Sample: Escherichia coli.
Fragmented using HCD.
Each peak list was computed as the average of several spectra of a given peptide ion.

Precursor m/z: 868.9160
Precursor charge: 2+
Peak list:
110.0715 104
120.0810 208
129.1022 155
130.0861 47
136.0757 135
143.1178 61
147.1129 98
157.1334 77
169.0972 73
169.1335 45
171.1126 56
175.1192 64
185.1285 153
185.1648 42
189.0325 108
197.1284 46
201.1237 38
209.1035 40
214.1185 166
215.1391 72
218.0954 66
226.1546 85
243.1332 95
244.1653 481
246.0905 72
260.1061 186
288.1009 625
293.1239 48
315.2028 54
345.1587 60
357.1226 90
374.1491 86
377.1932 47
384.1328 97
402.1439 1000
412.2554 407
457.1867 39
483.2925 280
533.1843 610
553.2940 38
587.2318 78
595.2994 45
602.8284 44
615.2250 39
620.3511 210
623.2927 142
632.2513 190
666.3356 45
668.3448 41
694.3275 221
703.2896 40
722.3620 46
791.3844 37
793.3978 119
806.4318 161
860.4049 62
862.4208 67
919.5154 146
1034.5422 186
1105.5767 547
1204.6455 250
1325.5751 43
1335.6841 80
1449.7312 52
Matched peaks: 147.1129 is y1 +K, 244.1653 is y2 +P, 315.2028 is y3 +A, 412.2554 is y4 +P, 483.2925 is y5 +A, 620.3511 is y6 +H, 806.4318 is y7 +W, 919.5154 is y8 +L, 1034.5422 is y9 +D, 1105.5767 is y10 +A, 553.2940 is y10++, 1204.6455 is y11 +V, 602.8284 is y11++, 1335.6841 is y12 +M, 668.3448 is y12++, 1449.7312 is y13 +N, 189.0325 is b1 +(+27.99)-C(+57.02), 288.1009 is b2 +V, 402.1439 is b3 +N, 533.1843 is b4 +M, 632.2513 is b5 +V, 703.2896 is b6 +A, 1325.5751 is b11, 129.1022 is y1-H2O, 130.0861 is y1-NH3, 226.1546 is y2-H2O, 384.1328 is b3-H2O, 615.2250 is b5-NH3, 260.1061 is a2, 374.1491 is a3, 860.4049 is p-NH3++, 143.1178 is int(VA-CO), 169.0972 is int(AP), 171.1126 is int(VA), 209.1035 is int(HA), 214.1185 is int(VN), 218.0954 is int(NM-CO), 246.0905 is int(NM), 345.1587 is int(VNM), 377.1932 is int(HAPA), 110.0715 is imm(H)
Match: (+27.99)-C(+57.02)VNMVADLWHAPAPK (confidence 99%)
Mods: formylation on the N-terminus and carbamidomethylation on C1
Formula: C77H117N21O21S2
Calculated monoisotopic mass: 1735.8174 Da
Share of listed intensity explained: 79%
Cleavages seen: 14 of 14
Residues the ladder does not order: none